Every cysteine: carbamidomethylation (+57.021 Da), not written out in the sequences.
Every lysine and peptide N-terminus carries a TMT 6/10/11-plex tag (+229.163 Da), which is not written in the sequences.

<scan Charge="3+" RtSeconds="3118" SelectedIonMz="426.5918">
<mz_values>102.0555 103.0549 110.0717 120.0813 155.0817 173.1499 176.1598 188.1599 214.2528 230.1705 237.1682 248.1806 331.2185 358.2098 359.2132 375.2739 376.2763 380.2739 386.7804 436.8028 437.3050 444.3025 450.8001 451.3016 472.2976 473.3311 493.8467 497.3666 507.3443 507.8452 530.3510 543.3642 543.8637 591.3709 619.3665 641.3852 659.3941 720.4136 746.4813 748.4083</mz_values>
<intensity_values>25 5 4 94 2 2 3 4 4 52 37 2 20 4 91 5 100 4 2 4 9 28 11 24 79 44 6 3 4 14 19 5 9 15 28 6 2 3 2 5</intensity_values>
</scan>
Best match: EIFEGPK (prob. 0.99)
Mods: only the fixed ones; Elemental formula: C54[13C]8H98N10[15N]2O16; Monoisotopic mass: 1276.7433 Da; Mass error: +8.0 ppm; From protein: Myomesin-1 (Myom1, Q62234); Neutral mass: 1276.754 Da; Order not shown by the fragments: none
Assignments: 376.2763 = y1 | 120.0813 = imm(F) | 359.2132 = b1 | 472.2976 = b2 | 230.1705 = intact tag | 473.3311 = y2 | 237.1682 = y2++ | 444.3025 = a2 | 619.3665 = b3 | 102.0555 = imm(E) | 331.2185 = a1 | 530.3510 = y3 | 591.3709 = a3 | 641.3852 = y4-H2O | 748.4083 = b4 | 720.4136 = a4 | 659.3941 = y4 | 155.0817 = int GP

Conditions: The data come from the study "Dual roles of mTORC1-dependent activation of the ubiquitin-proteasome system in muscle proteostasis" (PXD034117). Biological source: Mus musculus. Conditions of this sample: material: skeletal muscle. The proteins underwent trypsin digestion. The instrument in this experiment was Q Exactive HF.